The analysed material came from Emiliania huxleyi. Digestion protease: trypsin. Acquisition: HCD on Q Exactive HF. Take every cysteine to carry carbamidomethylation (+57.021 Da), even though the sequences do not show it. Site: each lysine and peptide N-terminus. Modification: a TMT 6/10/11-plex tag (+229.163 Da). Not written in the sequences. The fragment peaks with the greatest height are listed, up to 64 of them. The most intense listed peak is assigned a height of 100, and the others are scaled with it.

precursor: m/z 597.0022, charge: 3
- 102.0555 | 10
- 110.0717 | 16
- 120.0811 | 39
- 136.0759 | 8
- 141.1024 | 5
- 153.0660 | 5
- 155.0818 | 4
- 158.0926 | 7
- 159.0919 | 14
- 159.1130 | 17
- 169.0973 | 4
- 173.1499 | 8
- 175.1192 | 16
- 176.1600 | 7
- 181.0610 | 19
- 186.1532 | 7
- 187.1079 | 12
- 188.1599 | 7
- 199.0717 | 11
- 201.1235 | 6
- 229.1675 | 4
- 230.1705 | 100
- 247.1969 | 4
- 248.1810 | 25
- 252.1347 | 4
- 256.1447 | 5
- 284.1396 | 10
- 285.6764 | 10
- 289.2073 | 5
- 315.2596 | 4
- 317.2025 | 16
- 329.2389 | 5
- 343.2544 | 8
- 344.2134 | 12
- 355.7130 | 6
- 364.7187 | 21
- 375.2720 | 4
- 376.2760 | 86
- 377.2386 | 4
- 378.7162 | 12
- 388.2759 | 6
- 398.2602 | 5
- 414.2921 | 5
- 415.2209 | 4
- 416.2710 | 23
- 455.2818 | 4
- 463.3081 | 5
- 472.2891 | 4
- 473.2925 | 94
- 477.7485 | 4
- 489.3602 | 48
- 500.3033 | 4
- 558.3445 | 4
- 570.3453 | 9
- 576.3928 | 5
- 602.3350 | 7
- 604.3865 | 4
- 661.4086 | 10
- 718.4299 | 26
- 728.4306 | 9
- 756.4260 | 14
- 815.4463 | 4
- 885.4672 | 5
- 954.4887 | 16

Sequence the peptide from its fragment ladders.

The uncharged mass of the precursor at m/z 597.0022 (3+) is 1787.985 Da.

Beginning at water plus a proton (19.018), read the y ions from the C-terminus:
y1 376.2760: +357.2582 = K(+229.16)
y2 489.3602: +113.0842 = L/I
y3 604.3865: +115.0263 = D
y4 661.4086: +57.0221 = G
y5 718.4299: +57.0213 = G
Going from the last y ion to the whole peptide (MH+): 1070.56 = a stretch of undetermined residues

b ladder, read from the N-terminal end, beginning with a proton (1.007):
b1 317.2025: +316.1952 = S with the terminal +229.16
b2 416.2710: +99.0685 = V
b3 473.2925: +57.0215 = G
b4 570.3453: +97.0528 = P
b5 756.4260: +186.0807 = W
b6 885.4672: +129.0412 = E

Joining the ladders at b 885.4672 and y 718.4299: 186.10 = a gap that may be S + V (this step gives no order)

The steps fix SVGPWE(186.10 Da)GGDLK, where a mass stands for residues that they leave open. Leu and Ile weigh the same, so both are written L.

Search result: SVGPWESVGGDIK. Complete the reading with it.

186.10 Da is SV, whose residues add up to 186.100.
The peptide's calculated mass is 1787.982 Da.

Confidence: 99%
Labelled peaks: imm(E) at 102.0555; internal GP at 155.0818; imm(W) at 159.0919; internal SV-CO at 159.1130; internal SV-H2O at 169.0973; internal SV at 187.1079; whole tag at 230.1705; internal PW-CO at 256.1447; internal PW at 284.1396; a1 at 289.2073; b1 at 317.2025; y1 at 376.2760; a2 at 388.2759; b2-H2O at 398.2602; b2 at 416.2710; b3-H2O at 455.2818; b3 at 473.2925; y2 at 489.3602; b4 at 570.3453; y3 at 604.3865; y4 at 661.4086; y5 at 718.4299; a5 at 728.4306; b5 at 756.4260; b6 at 885.4672; b7-H2O at 954.4887